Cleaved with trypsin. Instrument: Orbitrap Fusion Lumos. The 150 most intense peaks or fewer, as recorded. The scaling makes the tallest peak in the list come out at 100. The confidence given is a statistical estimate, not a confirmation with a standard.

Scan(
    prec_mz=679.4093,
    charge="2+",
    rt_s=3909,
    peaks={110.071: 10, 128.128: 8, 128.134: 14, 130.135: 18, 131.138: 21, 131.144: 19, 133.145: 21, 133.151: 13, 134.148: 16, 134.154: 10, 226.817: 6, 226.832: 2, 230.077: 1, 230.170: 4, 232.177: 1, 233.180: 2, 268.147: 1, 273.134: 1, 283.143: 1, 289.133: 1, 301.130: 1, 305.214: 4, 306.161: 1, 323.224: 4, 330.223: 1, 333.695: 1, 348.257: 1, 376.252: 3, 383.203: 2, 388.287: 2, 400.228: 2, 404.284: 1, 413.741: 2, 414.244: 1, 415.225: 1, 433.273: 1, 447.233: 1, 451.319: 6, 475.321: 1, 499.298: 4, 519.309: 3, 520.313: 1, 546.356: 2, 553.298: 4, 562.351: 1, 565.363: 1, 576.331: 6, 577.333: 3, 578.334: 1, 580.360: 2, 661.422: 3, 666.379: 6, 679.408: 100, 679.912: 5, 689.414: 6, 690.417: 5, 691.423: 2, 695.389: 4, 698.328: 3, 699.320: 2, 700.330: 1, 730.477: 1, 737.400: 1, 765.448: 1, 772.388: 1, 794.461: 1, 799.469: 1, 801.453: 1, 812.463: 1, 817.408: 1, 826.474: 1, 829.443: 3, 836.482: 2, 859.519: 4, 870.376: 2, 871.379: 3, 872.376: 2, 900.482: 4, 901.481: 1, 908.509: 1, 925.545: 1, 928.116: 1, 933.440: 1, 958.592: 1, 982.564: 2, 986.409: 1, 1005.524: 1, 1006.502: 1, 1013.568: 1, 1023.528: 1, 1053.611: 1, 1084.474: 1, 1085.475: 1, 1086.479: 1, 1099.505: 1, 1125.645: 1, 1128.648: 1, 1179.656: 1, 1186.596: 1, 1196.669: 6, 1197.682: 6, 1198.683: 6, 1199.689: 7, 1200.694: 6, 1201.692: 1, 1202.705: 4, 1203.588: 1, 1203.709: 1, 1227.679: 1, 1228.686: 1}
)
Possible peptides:
- (+304.21)-AGILAQ(+0.98)VPAGR, almost certain, 99%
Calculated mass: 1356.8050 Da | Share of listed intensity explained: 61% | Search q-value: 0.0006 | Observed mass: 1356.804 Da | Residues whose order the peaks leave open: L4-A5, P8-R11
Fragment assignments:
ion	m/z
reporter ion	128.128
reporter ion	128.134
reporter ion	130.135
reporter ion	131.138
reporter ion	131.144
reporter ion	133.145
reporter ion	133.151
reporter ion	134.148
reporter ion	134.154
intact tag	305.214
y6-NH3 2+	306.161
a1	348.257
b1	376.252
y4-NH3	383.203
y4	400.228
b2	433.273
y5	499.298
b3	546.356
parent 2+	679.408
parent 2+ isotope	679.912
b5	730.477
y8	812.463
b6	859.519
y9-NH3	908.509
y9	925.545
b7	958.592
y10	982.564